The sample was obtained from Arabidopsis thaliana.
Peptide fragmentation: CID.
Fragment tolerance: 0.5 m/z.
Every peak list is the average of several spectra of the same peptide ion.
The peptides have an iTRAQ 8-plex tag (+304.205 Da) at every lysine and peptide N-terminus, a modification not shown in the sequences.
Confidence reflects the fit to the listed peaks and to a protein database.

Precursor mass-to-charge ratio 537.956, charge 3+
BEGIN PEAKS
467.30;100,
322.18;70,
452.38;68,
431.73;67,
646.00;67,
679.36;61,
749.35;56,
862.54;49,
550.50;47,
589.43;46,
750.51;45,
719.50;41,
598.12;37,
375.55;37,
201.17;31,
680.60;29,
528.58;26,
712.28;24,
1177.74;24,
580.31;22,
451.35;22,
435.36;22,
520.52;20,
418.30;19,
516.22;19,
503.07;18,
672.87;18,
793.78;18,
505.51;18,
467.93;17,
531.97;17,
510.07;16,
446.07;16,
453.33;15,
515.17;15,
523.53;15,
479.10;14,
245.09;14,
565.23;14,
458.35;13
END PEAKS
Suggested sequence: LSDELAEDLFR 99%
Modified residues: only the fixed ones | Bond coverage: 9 of 10 | Source protein: Protein TIC110, chloroplastic (TIC110, Q8LPR9) | Location: 333-343 | Residues the ladder does not order: D3-E4
Assigned peaks: 322.18 [y2] | 375.55 [y6++ or b4++] | 418.30 [b1] | 431.73 [b5++] | 435.36 [y3] | 458.35 [b6-H2O++] | 467.30 [b6++] | 505.51 [b2] | 550.50 [y4] | 580.31 [b8-H2O++] | 589.43 [b8++] | 598.12 [y10++] | 646.00 [b9++] | 679.36 [y5] | 719.50 [b10++] | 749.35 [b4] | 862.54 [b5] | 1177.74 [b8]